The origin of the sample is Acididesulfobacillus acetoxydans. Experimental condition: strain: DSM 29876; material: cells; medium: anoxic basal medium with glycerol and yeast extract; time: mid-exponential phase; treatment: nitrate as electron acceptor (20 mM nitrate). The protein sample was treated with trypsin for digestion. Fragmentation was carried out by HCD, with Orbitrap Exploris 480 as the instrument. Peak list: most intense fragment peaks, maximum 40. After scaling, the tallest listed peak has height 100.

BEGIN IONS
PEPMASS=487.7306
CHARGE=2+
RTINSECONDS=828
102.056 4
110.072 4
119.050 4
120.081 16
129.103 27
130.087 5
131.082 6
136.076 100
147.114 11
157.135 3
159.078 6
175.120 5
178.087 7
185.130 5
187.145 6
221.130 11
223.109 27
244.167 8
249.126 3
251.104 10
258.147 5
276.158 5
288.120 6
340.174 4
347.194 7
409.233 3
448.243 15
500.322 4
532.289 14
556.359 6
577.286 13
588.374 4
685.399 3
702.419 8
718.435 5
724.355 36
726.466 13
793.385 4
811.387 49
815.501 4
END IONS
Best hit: YSFETAEK
Est. probability: 0.99
Also possible: none found
PTMs: none
Molecular formula: C44H63N9O16
Intensity explained: 70%
Taxon: Acididesulfobacillus acetoxydans
Order not shown by the fragments: none
Peaks accounted for: y1+ (147.114), y2+ (276.158), y3+ (347.194), y4+ (448.243), y5+ (577.286), y6+ (724.355), y7+ (811.387), b2+ (251.104), y1-H2O+ (129.103), y1-NH3+ (130.087), y2-H2O+ (258.147), y7-H2O+ (793.385), a2+ (223.109), E immonium (102.056), F immonium (120.081), Y immonium (136.076)